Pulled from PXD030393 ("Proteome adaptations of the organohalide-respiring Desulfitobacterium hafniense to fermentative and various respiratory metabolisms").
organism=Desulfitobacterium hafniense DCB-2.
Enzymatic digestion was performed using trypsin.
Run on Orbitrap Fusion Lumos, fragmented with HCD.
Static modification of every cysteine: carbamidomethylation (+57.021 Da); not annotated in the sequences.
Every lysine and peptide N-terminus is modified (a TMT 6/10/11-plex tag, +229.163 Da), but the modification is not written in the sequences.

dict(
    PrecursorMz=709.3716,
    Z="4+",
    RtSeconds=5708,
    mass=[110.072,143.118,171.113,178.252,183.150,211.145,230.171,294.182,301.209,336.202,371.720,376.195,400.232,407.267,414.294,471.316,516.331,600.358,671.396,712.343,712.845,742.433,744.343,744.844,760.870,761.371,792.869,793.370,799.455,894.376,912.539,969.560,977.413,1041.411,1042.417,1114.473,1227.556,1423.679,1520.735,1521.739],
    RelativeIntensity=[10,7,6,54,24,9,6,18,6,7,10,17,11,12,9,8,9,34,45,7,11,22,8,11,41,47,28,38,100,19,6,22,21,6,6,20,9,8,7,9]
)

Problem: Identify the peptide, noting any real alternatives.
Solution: AIGEAAGLGAPLPPVLHM(+15.99)GSCVDNSR
Confidence in the match: near certain
Runners-up: none

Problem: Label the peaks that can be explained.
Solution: {"376.195": "y3", "894.376": "y8", "1041.411": "y9", "744.343": "y13++", "792.869": "y14++", "301.209": "b1", "414.294": "b2", "471.316": "b3", "600.358": "b4", "671.396": "b5", "742.433": "b6", "799.455": "b7", "912.539": "b8", "969.560": "b9", "977.413": "y9-CH4SO", "1114.473": "y10-CH4SO", "1227.556": "y11-CH4SO", "1423.679": "y13-CH4SO", "712.343": "y13-CH4SO++", "1520.735": "y14-CH4SO", "760.870": "y14-CH4SO++", "143.118": "int. IG-CO", "171.113": "int. IG", "183.150": "int. PL-CO", "211.145": "int. PL", "294.182": "int. PPV", "407.267": "int. LPPV", "110.072": "imm. H", "230.171": "cleaved tag", "712.845": "y13-CH4SO++ iso1", "744.844": "y13++ iso1", "761.371": "y14-CH4SO++ iso1", "793.370": "y14++ iso1", "1042.417": "y9 iso1", "1521.739": "y14-CH4SO iso1"}